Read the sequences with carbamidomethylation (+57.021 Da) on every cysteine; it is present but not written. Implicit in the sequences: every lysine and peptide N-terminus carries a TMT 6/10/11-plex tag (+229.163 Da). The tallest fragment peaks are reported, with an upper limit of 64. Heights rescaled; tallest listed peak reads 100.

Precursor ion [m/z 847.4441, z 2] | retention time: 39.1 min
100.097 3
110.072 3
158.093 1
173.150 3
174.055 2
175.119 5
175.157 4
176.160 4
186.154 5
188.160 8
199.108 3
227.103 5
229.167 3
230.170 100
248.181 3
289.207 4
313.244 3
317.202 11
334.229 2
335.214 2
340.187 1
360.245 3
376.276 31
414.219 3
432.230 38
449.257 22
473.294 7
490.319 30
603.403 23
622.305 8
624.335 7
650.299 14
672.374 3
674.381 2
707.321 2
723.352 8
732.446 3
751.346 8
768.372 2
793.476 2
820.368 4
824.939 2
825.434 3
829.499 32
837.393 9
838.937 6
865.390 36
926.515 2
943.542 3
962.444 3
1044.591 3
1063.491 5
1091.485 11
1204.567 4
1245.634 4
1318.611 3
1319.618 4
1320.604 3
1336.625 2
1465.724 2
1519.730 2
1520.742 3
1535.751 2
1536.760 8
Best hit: SDW(diox)TNPEINK
Assignment confidence: very likely
Molecular formula: C68[13C]8H118N16[15N]2O25
Precursor error: +0.7 ppm
Residues the ladder does not order: none
Ions assigned: 199.108 PE-CO internal, 227.103 PE internal, 230.170 cleaved tag, 289.207 a_1, 317.202 b_1, 340.187 PEI internal, 376.276 y_1, 414.219 b_2-H2O, 432.230 b_2, 473.294 y_2-NH3, 490.319 y_2, 603.403 y_3, 622.305 a_3, 650.299 b_3, 723.352 a_4, 732.446 y_4, 751.346 b_4, 829.499 y_5, 837.393 a_5, 838.937 precursor-NH3++, 865.390 b_5, 926.515 y_6-NH3, 943.542 y_6, 962.444 b_6, 1044.591 y_7, 1063.491 a_7, 1091.485 b_7, 1204.567 b_8, 1245.634 y_8-NH3, 1318.611 b_9, 1319.618 b_9 M+1

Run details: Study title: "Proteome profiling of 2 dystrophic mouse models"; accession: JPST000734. Sample origin: Mus musculus. Conditions of this sample: strain: C57BL/6 background; material: tibialis anterior muscle; health: mixed: healthy and Duchenne muscular dystrophy models; time: 16 weeks of age; multiplexed genotypes: wild type, mdx, mdx52 (3 mice each); fraction: IEF fraction 33. The protease used was trypsin. The measurements used Q Exactive as the mass spectrometer and HCD for fragmentation.